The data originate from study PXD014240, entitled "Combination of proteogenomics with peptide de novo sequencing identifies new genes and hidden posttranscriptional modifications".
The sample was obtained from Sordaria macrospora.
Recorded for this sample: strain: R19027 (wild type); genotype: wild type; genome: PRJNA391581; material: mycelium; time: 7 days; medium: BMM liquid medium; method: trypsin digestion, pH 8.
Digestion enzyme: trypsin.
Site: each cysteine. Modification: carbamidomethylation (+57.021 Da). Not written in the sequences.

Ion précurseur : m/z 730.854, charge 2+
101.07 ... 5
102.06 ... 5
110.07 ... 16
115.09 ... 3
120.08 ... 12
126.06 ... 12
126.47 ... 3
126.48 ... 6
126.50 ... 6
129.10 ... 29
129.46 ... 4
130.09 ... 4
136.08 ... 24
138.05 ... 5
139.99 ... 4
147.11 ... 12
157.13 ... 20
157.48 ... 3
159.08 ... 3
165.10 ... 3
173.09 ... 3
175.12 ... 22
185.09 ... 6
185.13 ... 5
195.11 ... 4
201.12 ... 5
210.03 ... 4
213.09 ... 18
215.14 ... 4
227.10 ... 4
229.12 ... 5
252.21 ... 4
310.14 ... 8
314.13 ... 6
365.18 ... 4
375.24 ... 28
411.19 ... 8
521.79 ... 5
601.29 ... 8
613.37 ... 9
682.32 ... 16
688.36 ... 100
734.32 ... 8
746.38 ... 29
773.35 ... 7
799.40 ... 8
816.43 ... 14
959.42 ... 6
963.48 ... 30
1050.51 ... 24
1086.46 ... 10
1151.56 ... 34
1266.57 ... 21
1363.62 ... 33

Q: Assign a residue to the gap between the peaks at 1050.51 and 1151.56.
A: With a residue mass of 101.05, threonine (T) matches the gap of 101.05.

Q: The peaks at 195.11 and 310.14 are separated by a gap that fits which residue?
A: Here the gap is 115.03, a match for aspartate (D) with its residue mass of 115.03.

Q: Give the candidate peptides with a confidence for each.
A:
* PPDTSFQPTDTVR: confident

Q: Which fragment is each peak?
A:
* 101.07 = imm(Q)
* 120.08 = imm(F)
* 175.12 = y1
* 185.09 = internal-PD-28
* 195.11 = b2
* 201.12 = internal-TV
* 213.09 = internal-PD
* 310.14 = b3
* 314.13 = internal-PDT
* 375.24 = y3
* 411.19 = b4
* 682.32 = y12^2
* 688.36 = y6
* 773.35 = b7
* 799.40 = y7-17
* 816.43 = y7
* 963.48 = y8
* 1050.51 = y9
* 1086.46 = b10
* 1151.56 = y10
* 1266.57 = y11
* 1363.62 = y12